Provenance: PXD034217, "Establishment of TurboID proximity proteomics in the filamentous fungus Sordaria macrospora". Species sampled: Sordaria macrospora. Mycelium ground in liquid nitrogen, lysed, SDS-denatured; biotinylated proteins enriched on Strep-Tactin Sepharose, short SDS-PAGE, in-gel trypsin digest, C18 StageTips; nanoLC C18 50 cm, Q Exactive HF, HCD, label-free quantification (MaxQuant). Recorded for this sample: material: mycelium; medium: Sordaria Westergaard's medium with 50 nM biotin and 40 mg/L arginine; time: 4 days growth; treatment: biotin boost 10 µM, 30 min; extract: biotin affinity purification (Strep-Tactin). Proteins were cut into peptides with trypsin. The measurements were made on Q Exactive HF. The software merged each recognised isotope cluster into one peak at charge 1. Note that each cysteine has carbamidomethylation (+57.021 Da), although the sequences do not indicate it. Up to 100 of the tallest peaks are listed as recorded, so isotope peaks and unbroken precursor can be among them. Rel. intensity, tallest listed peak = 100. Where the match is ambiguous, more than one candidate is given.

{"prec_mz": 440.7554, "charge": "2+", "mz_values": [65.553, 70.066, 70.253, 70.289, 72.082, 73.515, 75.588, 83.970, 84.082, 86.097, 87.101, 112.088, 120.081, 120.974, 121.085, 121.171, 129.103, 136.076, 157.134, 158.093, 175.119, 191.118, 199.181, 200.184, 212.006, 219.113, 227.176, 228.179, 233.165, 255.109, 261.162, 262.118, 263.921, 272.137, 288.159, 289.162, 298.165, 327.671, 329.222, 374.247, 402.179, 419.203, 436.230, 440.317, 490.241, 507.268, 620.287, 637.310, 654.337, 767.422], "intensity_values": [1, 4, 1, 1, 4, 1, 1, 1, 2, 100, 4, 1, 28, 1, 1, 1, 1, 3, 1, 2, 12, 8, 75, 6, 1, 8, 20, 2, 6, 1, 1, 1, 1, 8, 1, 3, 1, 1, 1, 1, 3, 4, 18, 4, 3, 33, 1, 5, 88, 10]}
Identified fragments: y1 at 175.119, y2 at 289.162, y3 at 436.230, y4 at 507.268, y5 at 654.337, y5^2 at 327.671, y6 at 767.422, b2 at 227.176, b3 at 374.247, y1-NH3 at 158.093, y2-NH3 at 272.137, y3-NH3 at 419.203, y4-NH3 at 490.241, y5-NH3 at 637.310, a2 at 199.181, internal FA-CO at 191.118, internal FA at 219.113, internal LF-CO at 233.165, internal LF at 261.162, internal FN at 262.118, immonium L/I at 86.097, immonium R-NH3 at 112.088, immonium F at 120.081, immonium L/I+i at 87.101, immonium F+i at 121.085, a2+i at 200.184, b2+i at 228.179
Peptide candidates:
1. LLFAFNR, 0.99
Mods: none; Molecular formula: C43H65N11O9; Calculated mass: 879.4967 Da; Mass error: -0.5 ppm; Bond coverage: 6 of 6; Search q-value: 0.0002; Source protein: PCI domain-containing protein (SMACR_03510, A0A8S8ZHX5); Location: 241-247; Protein's organism: Sordaria macrospora; Observed mass: 879.496 Da